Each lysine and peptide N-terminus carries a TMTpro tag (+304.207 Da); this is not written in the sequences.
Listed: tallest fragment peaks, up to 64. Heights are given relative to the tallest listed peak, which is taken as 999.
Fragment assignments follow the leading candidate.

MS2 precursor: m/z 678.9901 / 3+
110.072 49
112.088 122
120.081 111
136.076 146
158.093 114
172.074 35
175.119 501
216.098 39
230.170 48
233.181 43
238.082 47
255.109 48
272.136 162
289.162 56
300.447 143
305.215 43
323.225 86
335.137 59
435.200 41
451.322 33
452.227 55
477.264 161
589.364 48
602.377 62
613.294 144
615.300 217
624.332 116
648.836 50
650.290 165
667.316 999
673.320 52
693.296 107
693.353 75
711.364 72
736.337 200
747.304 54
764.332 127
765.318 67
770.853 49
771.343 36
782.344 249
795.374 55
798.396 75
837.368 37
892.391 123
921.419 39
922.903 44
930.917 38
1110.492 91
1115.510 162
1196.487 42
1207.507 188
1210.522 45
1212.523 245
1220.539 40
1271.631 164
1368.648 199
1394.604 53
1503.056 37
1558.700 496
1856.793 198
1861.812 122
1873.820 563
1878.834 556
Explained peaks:
m/z 175.12: y1 +R
m/z 289.16: y2 +N
m/z 452.23: y3 +Y
m/z 667.32: y5 +NT
m/z 782.34: y6 +D
m/z 1558.70: y13
m/z 837.37: y14 2+ +D
m/z 477.26: b2 +GD
m/z 624.33: b3 +F
m/z 711.36: b4 +S
m/z 798.40: b5 +S
m/z 1368.65: b10
m/z 158.09: y1-NH3
m/z 272.14: y2-NH3
m/z 435.20: y3-NH3
m/z 650.29: y5-NH3
m/z 764.33: y6-H2O
m/z 765.32: y6-NH3
m/z 921.42: y7-NH3
m/z 1220.54: y10-NH3
m/z 1394.60: y12-NH3
m/z 770.85: y13-H2O 2+
m/z 771.34: y13-NH3 2+
m/z 693.35: b4-H2O
m/z 673.32: parent-NH3 3+
m/z 216.10: int. NT
m/z 112.09: imm(R-NH3)
m/z 120.08: imm(F)
m/z 136.08: imm(Y)
m/z 305.22: whole tag
Match: GDFSSANNRDNTYNR [0.99]
Modifications: only the fixed ones
Chemical formula: C77[13C]7H128N26[15N]2O31
Calculated monoisotopic mass: 2033.9476 Da
Precursor mass error: +0.4 ppm
Explained intensity: 52%
Source protein: Fibrinogen alpha chain (FGA, P02671)
Position in protein: 115-129
Protein's organism: Homo sapiens
Measured neutral mass: 2033.948 Da
Residues whose order the peaks leave open: A6-R9, N11-T12

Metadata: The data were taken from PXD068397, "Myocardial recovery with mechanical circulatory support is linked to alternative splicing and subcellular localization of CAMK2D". Organism: Homo sapiens. The digestion used trypsin. Tandem mass spectra were obtained on Q Exactive HF-X. Fragment m/z values are singly charged equivalents where a charge could be assigned, and as recorded otherwise.